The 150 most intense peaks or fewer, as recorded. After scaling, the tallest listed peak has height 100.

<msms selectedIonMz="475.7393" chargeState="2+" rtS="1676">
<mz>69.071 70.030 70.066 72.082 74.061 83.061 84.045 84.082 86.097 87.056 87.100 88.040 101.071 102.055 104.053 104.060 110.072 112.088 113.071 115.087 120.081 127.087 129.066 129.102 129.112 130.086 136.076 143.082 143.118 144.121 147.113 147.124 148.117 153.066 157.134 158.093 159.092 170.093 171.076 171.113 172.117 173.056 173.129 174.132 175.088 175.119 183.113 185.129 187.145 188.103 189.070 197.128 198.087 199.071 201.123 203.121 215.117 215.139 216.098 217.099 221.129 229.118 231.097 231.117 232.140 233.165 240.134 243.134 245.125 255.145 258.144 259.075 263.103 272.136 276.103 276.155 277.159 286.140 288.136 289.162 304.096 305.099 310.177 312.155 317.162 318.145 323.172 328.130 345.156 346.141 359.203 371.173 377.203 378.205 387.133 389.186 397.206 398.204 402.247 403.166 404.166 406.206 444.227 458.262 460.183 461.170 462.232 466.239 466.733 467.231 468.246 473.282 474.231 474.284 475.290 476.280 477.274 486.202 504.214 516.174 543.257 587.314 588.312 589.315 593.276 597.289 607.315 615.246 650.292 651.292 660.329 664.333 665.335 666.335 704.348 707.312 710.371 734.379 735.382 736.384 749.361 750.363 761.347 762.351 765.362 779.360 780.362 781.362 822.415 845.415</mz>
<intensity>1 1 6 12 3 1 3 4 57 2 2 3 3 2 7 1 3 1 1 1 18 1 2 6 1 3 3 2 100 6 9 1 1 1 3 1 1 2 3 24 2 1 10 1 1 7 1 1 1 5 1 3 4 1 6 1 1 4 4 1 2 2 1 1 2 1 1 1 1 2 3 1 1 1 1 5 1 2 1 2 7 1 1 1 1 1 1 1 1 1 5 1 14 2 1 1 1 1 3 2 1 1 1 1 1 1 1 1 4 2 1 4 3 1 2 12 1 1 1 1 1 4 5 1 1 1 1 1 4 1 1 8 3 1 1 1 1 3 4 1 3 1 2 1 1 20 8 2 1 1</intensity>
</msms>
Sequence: QSFDALNR
How sure: 0.99
Theoretical neutral mass: 949.4617 Da
Mass error: +2.4 ppm
Bond coverage: 7 of 7
Source protein: Oxidoreductase, zinc-binding dehydrogenase family (MXAN_2314, Q1D9Y9)
Neutral mass: 949.464 Da
Residues the ladder does not order: none
Peak annotations: 84.045 is imm. Q-17 | 86.097 is imm. L/I | 87.056 is imm. N | 87.100 is imm. L/I iso1 | 88.040 is imm. D | 101.071 is a1 | 112.088 is imm. R-17 | 120.081 is imm. F | 158.093 is y1-17 | 175.119 is y1 | 188.103 is a2 | 198.087 is b2-18 | 199.071 is b2-17 | 216.098 is b2 | 217.099 is b2 iso1 | 272.136 is y2-17 | 289.162 is y2 | 345.156 is b3-18 | 346.141 is b3-17 | 402.247 is y3 | 460.183 is b4-18 | 461.170 is b4-17 | 466.733 is prec-18^2+ | 467.231 is prec-18^2+ iso1 | 473.282 is y4 | 474.284 is y4 iso1 | 588.312 is y5 | 589.315 is y5 iso1 | 735.382 is y6 | 736.384 is y6 iso1 | 822.415 is y7
Another precursor seems to contribute: GLDGMVTEK, charge 2, m/z 475.24; its peaks: 147.113 is y1 | 171.113 is b2 | 276.155 is y2 | 286.140 is b3 | 377.203 is y3 | 607.315 is y5 | 664.333 is y6 | 779.360 is y7

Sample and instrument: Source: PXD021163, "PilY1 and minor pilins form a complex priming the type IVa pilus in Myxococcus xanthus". Sample source (organism): Myxococcus xanthus DK 1622. Recorded for this sample: strain: DK1622 derivative. The protease here was trypsin. Run on Q Exactive.